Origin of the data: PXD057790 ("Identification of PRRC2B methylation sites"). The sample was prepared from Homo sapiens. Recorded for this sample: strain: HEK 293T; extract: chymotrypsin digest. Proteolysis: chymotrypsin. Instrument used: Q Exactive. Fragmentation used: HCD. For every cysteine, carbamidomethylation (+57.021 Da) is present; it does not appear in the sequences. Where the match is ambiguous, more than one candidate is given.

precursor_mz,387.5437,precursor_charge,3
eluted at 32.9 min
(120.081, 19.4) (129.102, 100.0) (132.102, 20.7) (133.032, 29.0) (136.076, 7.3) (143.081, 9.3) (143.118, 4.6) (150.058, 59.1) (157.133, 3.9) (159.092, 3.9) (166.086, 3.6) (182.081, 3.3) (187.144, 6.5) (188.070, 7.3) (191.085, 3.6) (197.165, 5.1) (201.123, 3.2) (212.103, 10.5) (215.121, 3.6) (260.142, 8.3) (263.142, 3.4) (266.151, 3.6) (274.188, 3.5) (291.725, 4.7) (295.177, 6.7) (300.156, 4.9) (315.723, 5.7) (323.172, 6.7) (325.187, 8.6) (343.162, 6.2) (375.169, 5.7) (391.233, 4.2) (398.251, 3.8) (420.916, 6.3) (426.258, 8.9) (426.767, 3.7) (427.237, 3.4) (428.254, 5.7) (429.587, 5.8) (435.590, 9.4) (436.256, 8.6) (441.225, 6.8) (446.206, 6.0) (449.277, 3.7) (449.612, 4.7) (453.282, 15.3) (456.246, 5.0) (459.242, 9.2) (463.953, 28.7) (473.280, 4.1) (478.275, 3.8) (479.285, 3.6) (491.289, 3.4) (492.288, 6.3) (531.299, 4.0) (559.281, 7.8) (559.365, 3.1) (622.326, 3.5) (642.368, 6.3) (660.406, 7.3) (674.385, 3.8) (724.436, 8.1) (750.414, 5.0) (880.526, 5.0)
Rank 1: MKDAIKPNLM [99%]
Mods: none; Elemental formula: C50H89N13O14S2; Intensity explained: 14%; Specificity: one end was not made by the enzyme; Order not shown by the fragments: M1-K2, I5-N8
Fragment matches:
- y(1), 150.058
- y(2), 263.142
- b(2), 260.142
- b(3), 375.169
- b(4), 446.206